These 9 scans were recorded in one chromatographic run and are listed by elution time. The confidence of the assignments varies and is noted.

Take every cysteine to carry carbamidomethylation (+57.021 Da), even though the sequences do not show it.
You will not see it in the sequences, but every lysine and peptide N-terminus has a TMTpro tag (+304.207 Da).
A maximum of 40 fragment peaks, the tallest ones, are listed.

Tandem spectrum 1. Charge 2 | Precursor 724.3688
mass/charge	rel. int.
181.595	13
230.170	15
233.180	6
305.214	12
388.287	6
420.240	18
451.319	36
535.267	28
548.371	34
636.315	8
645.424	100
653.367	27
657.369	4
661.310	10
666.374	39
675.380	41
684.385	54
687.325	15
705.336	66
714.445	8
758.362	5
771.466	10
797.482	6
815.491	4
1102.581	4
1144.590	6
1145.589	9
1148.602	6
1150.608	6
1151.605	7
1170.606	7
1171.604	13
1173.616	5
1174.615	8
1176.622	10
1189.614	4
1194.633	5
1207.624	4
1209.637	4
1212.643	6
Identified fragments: y(3) = 645.424, b(4)-H3PO4 = 705.336, prec-H3PO4 2+ = 675.380, y(1) = 451.319, y(2) = 548.371, b(2) = 535.267, b(1) = 420.240, whole tag = 305.214, b(3) = 636.315, y(4)-H3PO4 = 714.445, y(5)-H3PO4 = 815.491
Top hit: DDTS(ph)PPK (prob. 0.99)
Monoisotopic mass: 1446.7253 Da
Species: Mus musculus
Neutral mass: 1446.723 Da

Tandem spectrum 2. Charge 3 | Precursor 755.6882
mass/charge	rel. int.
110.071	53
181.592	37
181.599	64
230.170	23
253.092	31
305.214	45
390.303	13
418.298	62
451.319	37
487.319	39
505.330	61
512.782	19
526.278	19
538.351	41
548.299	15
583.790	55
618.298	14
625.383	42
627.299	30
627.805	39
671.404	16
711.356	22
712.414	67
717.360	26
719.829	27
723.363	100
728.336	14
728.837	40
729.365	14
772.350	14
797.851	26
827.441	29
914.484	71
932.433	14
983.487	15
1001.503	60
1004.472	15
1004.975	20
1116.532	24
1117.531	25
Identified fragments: y(4) = 712.414, b(1) = 418.298, b(2) = 505.330, y(7) = 1001.503, b(8)-H3PO4 2+ = 583.790, H immonium = 110.071, whole tag = 305.214, y(3) = 625.383, y(2) = 538.351, b(2)-H2O = 487.319, y(9) 2+ M+1 = 627.805, y(1) = 451.319, internal-DH = 253.092, y(9) 2+ = 627.299, y(5) = 827.441, y(8) M+1 = 1117.531, y(8) = 1116.532, b(7)-H3PO4 2+ = 526.278, b(4)-H3PO4 = 671.404, y(7)-H2O = 983.487, y(9)-H2O 2+ = 618.298, b(11)-H3PO4 2+ = 728.336, a(1) = 390.303
Top hit: LSPS(ph)QDHDSSDSSSK (prob. 0.85) / LS(ph)PSQDHDSSDSSSK (prob. 0.15)
Localization is not certain.
Monoisotopic mass: 2264.0455 Da
Species: Mus musculus
Neutral mass: 2264.043 Da

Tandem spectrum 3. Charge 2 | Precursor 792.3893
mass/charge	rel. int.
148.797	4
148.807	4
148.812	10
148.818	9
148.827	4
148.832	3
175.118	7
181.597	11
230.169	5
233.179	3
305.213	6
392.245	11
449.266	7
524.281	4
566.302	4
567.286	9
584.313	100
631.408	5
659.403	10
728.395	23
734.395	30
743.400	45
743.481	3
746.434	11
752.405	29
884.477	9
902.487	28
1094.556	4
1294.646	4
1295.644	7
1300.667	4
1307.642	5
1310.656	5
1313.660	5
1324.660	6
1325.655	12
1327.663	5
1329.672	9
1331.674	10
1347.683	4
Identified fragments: y(5) = 584.313, prec-H3PO4 2+ = 743.400, b(7)-H3PO4 = 902.487, b(5) = 746.434, b(1) = 392.245, b(4) = 659.403, y(5)-NH3 = 567.286, b(2) = 449.266, y(1) = 175.118, whole tag = 305.213, a(4) = 631.408, y(5)-H2O = 566.302, y(11)-H3PO4 = 1094.556
Top hit: SGPLSSS(ph)PPSQR (prob. 0.90) / SGPLSS(ph)SPPSQR (prob. 0.05)
Localization is not certain.
Monoisotopic mass: 1582.7677 Da
Species: Mus musculus
Neutral mass: 1582.764 Da

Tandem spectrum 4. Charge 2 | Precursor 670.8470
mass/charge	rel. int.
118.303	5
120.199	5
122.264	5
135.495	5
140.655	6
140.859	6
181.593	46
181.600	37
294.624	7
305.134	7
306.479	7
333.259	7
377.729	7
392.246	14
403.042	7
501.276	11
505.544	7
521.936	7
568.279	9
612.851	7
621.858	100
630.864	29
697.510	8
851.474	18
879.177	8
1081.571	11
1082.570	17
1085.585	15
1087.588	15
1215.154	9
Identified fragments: prec-H3PO4 2+ = 621.858, y(8)-H3PO4 = 851.474, b(1) = 392.246, y(4) = 501.276
Top hit: SPS(ph)LAPTQR (prob. 0.85) / SPSLAPT(ph)QR (prob. 0.05)
Localization is not certain.
Monoisotopic mass: 1339.6822 Da
Species: Mus musculus
Neutral mass: 1339.679 Da

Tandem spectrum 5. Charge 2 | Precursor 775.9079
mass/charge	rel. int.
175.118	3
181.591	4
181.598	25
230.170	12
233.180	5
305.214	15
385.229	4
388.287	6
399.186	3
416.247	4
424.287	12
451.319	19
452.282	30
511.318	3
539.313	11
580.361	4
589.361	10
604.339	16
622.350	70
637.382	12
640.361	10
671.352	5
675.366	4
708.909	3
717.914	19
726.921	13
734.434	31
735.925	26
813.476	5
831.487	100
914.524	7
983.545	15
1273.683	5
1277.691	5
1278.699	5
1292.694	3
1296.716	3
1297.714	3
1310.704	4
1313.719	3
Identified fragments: y(5) = 831.487, b(3)-H3PO4 = 622.350, y(4) = 734.434, b(1) = 452.282, y(1) = 451.319, whole tag = 305.214, prec-H3PO4 2+ = 726.921, a(1) = 424.287, y(3) = 637.382, b(2) = 539.313, y(6)-H3PO4 = 914.524, y(5)-H2O = 813.476, y(2) = 580.361, y(5) 2+ = 416.247, a(2) = 511.318
Top hit: FST(ph)PPGEK (prob. 0.99)
Monoisotopic mass: 1549.8039 Da
Neutral mass: 1549.801 Da

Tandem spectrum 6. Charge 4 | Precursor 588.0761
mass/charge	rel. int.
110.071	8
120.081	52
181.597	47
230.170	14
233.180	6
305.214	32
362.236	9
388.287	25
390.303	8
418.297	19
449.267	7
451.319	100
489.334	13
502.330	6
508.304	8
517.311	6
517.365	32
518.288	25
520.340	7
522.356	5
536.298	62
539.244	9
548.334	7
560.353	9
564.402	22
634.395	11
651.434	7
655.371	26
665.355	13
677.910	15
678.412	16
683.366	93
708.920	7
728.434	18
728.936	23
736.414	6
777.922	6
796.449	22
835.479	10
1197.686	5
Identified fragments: y(1) = 451.319, b(4) = 683.366, b(3) = 536.298, F immonium = 120.081, whole tag = 305.214, a(4) = 655.371, b(3)-H2O = 518.288, y(8)-H3PO4 2+ M+1 = 728.936, y(2) = 564.402, b(5) = 796.449, y(8)-H3PO4 2+ = 728.434, y(7)-H3PO4 2+ M+1 = 678.412, y(7)-H3PO4 2+ = 677.910, b(4)-H2O = 665.355, y(6)-H3PO4 2+ = 634.395, y(5)-H3PO4 = 835.479, b(1) = 362.236, a(3) = 508.304, internal-SK = 520.340, internal-KD = 548.334, b(2) = 449.267, y(3) = 651.434, b(8) 2+ = 708.920, internal-SK-H2O = 502.330, internal-TSKD = 736.414
Top hit: GSSFLTSKDS(ph)SLK (prob. 0.95)
Monoisotopic mass: 2348.2810 Da
Species: Mus musculus
Neutral mass: 2348.275 Da

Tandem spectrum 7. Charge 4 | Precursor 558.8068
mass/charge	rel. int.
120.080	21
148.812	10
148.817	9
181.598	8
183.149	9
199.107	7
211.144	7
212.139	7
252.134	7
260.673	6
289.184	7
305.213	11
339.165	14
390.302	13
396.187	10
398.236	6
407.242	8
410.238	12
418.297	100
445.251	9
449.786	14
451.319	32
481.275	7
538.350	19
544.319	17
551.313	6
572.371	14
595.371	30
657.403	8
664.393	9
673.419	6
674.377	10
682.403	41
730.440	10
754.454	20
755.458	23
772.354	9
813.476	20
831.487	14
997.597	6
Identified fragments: b(1) = 418.297, y(4) = 682.403, y(1) = 451.319, y(3) = 595.371, b(6)-H2O = 813.476, y(2) = 538.350, b(6) = 831.487, b(3) = 572.371, a(1) = 390.302, whole tag = 305.213, b(5) = 730.440, y(4)-H2O = 664.393, y(3)-H2O 2+ = 289.184, internal-PT = 199.107, b(4) = 673.419, y(2)-H2O 2+ = 260.673, b(8)-H2O = 997.597
Top hit: IPGTGTLAPTAS(ph)VSGSK (prob. 0.40) / IPGTGT(ph)LAPTASVSGSK (prob. 0.35) / IPGTGTLAPT(ph)ASVSGSK (prob. 0.20)
Localization is not certain.
Species: Mus musculus
Neutral mass: 2231.198 Da

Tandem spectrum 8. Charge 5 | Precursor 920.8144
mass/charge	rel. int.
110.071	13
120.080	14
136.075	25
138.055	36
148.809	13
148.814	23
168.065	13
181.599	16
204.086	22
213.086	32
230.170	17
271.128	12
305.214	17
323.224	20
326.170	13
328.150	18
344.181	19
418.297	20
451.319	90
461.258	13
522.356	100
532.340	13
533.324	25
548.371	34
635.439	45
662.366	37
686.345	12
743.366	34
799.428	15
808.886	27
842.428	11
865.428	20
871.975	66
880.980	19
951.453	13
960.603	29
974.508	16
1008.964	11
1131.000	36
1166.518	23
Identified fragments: y(2) = 522.356, y(1) = 451.319, y(3) = 635.439, b(3) = 662.366, b(17) 2+ = 1131.000, b(10) 2+ = 743.366, internal-PD = 213.086, y(6) = 960.603, b(11) 2+ = 808.886, Y immonium = 136.075, b(2) = 533.324, b(18) 2+ = 1166.518, b(1) = 418.297, b(12) 2+ = 865.428, whole tag = 305.214, b(6) = 974.508, internal-PDI = 326.170, b(14) 2+ = 951.453, H immonium = 110.071, b(9) 2+ = 686.345, b(15) 2+ = 1008.964
Top hit: IDEPNTPYHNMIGDDEDAYSDSEGNEVM(ox)T(ph)PDILAK (prob. 0.50) / IDEPNTPYHNMIGDDEDAY(ph)SDSEGNEVM(ox)TPDILAK (prob. 0.15) / IDEPNTPYHNMIGDDEDAYSDS(ph)EGNEVM(ox)TPDILAK (prob. 0.10) / IDEPNTPYHNMIGDDEDAYS(ph)DSEGNEVM(ox)TPDILAK (prob. 0.10)
Localization is not certain.
Neutral mass: 4599.036 Da

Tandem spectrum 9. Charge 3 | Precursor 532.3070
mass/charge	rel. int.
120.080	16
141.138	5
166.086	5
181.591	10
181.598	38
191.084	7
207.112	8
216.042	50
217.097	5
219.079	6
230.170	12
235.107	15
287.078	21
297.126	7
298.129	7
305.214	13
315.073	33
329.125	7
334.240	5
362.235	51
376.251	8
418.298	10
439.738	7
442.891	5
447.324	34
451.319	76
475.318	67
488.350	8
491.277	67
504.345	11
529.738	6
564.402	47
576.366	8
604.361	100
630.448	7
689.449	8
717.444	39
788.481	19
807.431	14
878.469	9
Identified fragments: b(3) = 604.361, y(1) = 451.319, b(2) = 491.277, Y(ph) immonium = 216.042, y(2) = 564.402, b(4) = 717.444, internal-AY(ph) = 315.073, internal-AY(ph)-CO = 287.078, b(5) = 788.481, y(3) = 807.431, whole tag = 305.214, y(4) = 878.469, a(3) = 576.366, b(1) = 376.251, a(4) = 689.449, y(4) 2+ = 439.738
Top hit: ADLIAY(ph)LK (prob. 0.99)
Monoisotopic mass: 1593.9028 Da
Species: Mus musculus
Neutral mass: 1593.899 Da

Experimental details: Organism: Mus musculus. Peptides were generated by digestion with trypsin. The method of fragmentation was HCD.